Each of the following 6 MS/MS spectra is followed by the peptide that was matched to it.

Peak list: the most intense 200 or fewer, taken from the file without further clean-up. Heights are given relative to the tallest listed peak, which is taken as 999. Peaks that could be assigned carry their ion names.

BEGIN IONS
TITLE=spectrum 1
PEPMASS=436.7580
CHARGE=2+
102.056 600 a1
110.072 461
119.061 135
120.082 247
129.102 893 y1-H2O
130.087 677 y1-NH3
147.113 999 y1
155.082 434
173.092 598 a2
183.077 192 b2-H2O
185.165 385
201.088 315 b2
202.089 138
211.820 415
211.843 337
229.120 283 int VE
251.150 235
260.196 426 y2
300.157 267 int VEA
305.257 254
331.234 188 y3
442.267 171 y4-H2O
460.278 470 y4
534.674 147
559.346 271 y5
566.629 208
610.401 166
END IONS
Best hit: EALVEALK
How sure: 99%
Alternative assignments: -
Theoretical neutral mass: 871.5015 Da | Share of listed intensity explained: 64% | Bonds covered: 6 of 7 | Protein's organism: Cupriavidus necator

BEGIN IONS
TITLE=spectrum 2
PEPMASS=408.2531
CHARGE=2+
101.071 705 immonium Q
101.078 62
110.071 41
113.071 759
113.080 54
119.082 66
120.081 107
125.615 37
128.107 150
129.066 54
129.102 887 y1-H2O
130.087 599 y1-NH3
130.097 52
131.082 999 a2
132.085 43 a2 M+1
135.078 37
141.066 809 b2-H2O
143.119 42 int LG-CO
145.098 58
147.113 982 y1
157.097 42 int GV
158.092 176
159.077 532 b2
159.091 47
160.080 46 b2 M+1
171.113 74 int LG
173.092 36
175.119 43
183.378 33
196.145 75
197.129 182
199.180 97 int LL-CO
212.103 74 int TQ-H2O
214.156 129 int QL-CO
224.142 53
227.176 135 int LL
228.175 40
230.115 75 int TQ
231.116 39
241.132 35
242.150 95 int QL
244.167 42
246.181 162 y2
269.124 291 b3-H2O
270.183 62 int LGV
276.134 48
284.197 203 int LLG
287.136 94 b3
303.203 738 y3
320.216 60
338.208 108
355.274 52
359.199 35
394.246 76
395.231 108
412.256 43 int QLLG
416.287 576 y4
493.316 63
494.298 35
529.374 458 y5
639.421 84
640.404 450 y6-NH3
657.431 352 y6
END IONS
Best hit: GTQLLGVK
How sure: 99%
Alternative assignments: -
Theoretical neutral mass: 814.4913 Da | Share of listed intensity explained: 77% | Bonds covered: 6 of 7 | Protein's organism: Cupriavidus necator

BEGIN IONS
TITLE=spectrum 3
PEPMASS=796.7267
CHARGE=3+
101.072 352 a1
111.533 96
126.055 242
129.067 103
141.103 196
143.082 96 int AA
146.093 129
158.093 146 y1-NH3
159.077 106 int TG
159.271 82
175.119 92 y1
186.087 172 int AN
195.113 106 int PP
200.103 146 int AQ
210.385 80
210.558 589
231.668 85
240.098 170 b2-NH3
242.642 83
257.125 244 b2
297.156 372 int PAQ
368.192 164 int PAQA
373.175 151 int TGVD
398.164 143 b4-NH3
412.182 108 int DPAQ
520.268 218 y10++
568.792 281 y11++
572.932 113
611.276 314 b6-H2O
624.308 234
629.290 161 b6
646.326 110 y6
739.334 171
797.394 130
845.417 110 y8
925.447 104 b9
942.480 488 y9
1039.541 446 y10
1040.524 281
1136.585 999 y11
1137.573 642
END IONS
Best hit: QQTGVDPAQAANAPPPAQAQSGQR
How sure: 90%
Alternative assignments: -
Theoretical neutral mass: 2387.1578 Da | Share of listed intensity explained: 64% | Bonds covered: 9 of 23 | Protein's organism: Cupriavidus necator

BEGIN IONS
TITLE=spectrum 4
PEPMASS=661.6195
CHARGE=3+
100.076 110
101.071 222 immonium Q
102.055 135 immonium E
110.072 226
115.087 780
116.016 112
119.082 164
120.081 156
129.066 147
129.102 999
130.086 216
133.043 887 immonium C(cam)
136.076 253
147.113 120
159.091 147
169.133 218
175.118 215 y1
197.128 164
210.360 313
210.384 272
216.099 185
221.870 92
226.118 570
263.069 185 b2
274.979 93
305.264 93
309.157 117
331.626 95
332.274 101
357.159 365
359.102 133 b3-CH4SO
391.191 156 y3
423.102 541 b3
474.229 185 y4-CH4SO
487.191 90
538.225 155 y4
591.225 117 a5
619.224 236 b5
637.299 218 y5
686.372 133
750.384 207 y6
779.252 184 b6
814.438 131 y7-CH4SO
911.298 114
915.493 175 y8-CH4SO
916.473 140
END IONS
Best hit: M(+15.99)DC(+57.02)PVC(+57.02)PQTQLVM(+15.99)SER
How sure: 99%
Alternative assignments: -
Theoretical neutral mass: 1981.8366 Da | Share of listed intensity explained: 38% | Bonds covered: 9 of 15 | Protein's organism: Cupriavidus necator

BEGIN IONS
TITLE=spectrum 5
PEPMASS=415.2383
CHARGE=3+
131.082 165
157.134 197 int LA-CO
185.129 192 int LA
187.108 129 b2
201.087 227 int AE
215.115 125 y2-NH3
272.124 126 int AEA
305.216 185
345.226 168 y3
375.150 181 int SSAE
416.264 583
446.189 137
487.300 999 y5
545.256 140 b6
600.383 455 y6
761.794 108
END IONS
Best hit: VSSAEAVLAALRG
How sure: 90%
Alternative assignments: -
Theoretical neutral mass: 1242.6932 Da | Share of listed intensity explained: 71% | Bonds covered: 5 of 12 | Protein's organism: Cupriavidus necator

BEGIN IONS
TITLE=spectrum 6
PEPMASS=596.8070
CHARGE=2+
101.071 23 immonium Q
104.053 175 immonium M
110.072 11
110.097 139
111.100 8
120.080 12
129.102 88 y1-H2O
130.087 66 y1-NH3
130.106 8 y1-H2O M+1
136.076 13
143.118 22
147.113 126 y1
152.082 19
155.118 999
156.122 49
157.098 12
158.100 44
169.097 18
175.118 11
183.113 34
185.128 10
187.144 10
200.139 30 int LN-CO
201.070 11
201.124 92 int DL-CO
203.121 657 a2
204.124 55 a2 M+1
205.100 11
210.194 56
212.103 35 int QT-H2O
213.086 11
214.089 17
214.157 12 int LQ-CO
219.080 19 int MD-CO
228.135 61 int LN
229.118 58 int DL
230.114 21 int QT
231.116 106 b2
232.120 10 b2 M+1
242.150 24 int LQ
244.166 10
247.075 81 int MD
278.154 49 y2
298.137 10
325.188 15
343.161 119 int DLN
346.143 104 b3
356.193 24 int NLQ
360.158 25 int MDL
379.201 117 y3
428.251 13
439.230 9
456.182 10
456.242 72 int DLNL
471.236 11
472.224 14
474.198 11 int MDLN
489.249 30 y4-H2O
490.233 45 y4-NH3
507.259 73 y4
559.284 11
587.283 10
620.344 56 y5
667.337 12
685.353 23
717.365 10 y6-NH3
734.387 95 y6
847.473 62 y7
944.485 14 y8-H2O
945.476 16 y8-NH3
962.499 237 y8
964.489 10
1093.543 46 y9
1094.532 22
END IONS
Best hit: VMDLNLQTMK
How sure: 99%
Alternative assignments: -
Theoretical neutral mass: 1191.5992 Da | Share of listed intensity explained: 63% | Bonds covered: 9 of 9 | Protein's organism: Cupriavidus necator

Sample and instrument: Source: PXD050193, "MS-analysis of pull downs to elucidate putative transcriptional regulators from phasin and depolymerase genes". The sample material stems from Cupriavidus necator H16. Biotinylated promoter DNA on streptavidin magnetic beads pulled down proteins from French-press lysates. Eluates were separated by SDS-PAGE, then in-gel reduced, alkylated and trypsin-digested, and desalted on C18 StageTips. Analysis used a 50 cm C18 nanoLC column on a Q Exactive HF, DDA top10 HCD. Enzymatic digestion was performed using trypsin. Acquisition instrument: Q Exactive HF. The peak lists were processed by MaxQuant, which moves fragments of known charge to their 1+ m/z.